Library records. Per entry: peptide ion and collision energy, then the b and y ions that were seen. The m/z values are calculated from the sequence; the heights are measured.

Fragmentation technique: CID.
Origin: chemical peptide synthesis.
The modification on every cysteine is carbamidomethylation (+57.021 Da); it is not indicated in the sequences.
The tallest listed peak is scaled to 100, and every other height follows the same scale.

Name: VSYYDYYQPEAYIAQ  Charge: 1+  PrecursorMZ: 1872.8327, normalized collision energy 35
565.298(1%) (y5)
628.261(1%) (b5)
694.341(1%) (y6)
791.325(78%) (b6)
791.393(78%) (y7)
919.452(17%) (y8)
954.388(6%) (b7)
1082.447(36%) (b8)
1082.515(36%) (y9)
1179.499(2%) (b9)
1245.579(8%) (y10)
1308.542(8%) (b10)
1360.606(3%) (y11)
1379.579(32%) (b11)
1523.669(4%) (y12)
1542.642(59%) (b12)
1655.726(100%) (b13)
1686.732(5%) (y13)
1726.764(75%) (b14)
1773.764(1%) (y14)

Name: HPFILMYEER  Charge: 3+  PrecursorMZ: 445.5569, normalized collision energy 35
175.119(1%) (y1)
217.106(2%) (y3 2+)
235.119(2%) (b2)
248.139(1%) (b4 2+)
298.637(57%) (y4 2+)
304.162(20%) (y2)
304.681(20%) (b5 2+)
364.158(44%) (y5 2+)
370.202(38%) (b6 2+)
382.187(2%) (b3)
420.700(10%) (y6 2+)
433.204(42%) (y3)
451.733(6%) (b7 2+)
477.242(2%) (y7 2+)
495.271(28%) (b4)
516.255(7%) (b8 2+)
550.776(1%) (y8 2+)
580.776(2%) (b9 2+)
596.267(100%) (y4)
599.302(1%) (y9 2+)
608.355(87%) (b5)
727.308(26%) (y5)
739.396(44%) (b6)
840.392(1%) (y6)
902.459(2%) (b7)
1031.502(1%) (b8)

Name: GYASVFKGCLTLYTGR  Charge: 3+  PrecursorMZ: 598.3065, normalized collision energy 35
175.119(5%) (y1)
221.092(9%) (b2)
232.140(11%) (y2)
292.129(10%) (b3)
305.171(8%) (y5 2+)
333.188(15%) (y3)
355.695(10%) (y6 2+)
377.200(6%) (b7 2+)
379.161(8%) (b4)
405.711(3%) (b8 2+)
412.237(18%) (y7 2+)
478.230(19%) (b5)
492.253(20%) (y8 2+)
496.251(100%) (y4)
520.763(6%) (y9 2+)
542.268(38%) (b10 2+)
584.811(18%) (y10 2+)
609.336(31%) (y5)
625.298(14%) (b6)
649.334(70%) (b12 2+)
658.345(98%) (y11 2+)
707.879(39%) (y12 2+)
710.383(24%) (y6)
730.866(21%) (b13 2+)
751.395(71%) (y13 2+)
753.393(14%) (b7)
781.390(20%) (b14 2+)
786.914(53%) (y14 2+)
810.414(13%) (b8)
823.467(9%) (y7)
868.445(4%) (y15 2+)
970.445(6%) (b9)
983.498(2%) (y8)
1040.519(1%) (y9)
1083.529(9%) (b10)
1168.614(1%) (y10)
1184.577(3%) (b11)
1297.661(2%) (b12)
1501.783(1%) (y13)

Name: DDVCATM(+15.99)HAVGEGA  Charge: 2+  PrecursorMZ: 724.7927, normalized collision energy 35
231.061(1%) (b2)
276.119(2%) (y3)
330.130(2%) (b3)
333.140(20%) (y4)
394.174(1%) (y8 2+)
432.209(4%) (y5)
473.673(1%) (b8 2+)
480.216(1%) (y10 2+)
490.160(2%) (b4)
503.246(1%) (y6)
509.192(5%) (b9 2+)
558.726(27%) (b10 2+)
560.232(6%) (y11 2+)
561.197(5%) (b5)
587.237(11%) (b11 2+)
609.766(6%) (y12 2+)
640.305(3%) (y7)
651.758(90%) (b12 2+)
662.245(3%) (b6)
667.279(3%) (y13 2+)
680.269(16%) (b13 2+)
787.340(4%) (y8)
809.280(1%) (b7)
888.388(7%) (y9)
946.339(1%) (b8)
959.425(5%) (y10)
1017.376(12%) (b9)
1116.445(100%) (b10)
1119.456(6%) (y11)
1173.466(11%) (b11)
1218.524(1%) (y12)
1302.509(3%) (b12)
1333.551(1%) (y13)
1359.530(1%) (b13)

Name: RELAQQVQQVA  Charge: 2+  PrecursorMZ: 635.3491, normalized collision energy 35
189.123(1%) (y2)
286.151(1%) (b2)
317.182(2%) (y3)
363.698(1%) (b6 2+)
399.235(2%) (b3)
413.233(1%) (b7 2+)
445.241(4%) (y4)
470.272(3%) (b4)
477.262(3%) (b8 2+)
541.291(34%) (b9 2+)
544.309(2%) (y5)
590.825(100%) (b10 2+)
598.331(5%) (b5)
672.367(2%) (y6)
726.389(4%) (b6)
800.426(2%) (y7)
825.458(13%) (b7)
871.463(1%) (y8)
953.516(8%) (b8)
984.547(1%) (y9)
1081.575(5%) (b9)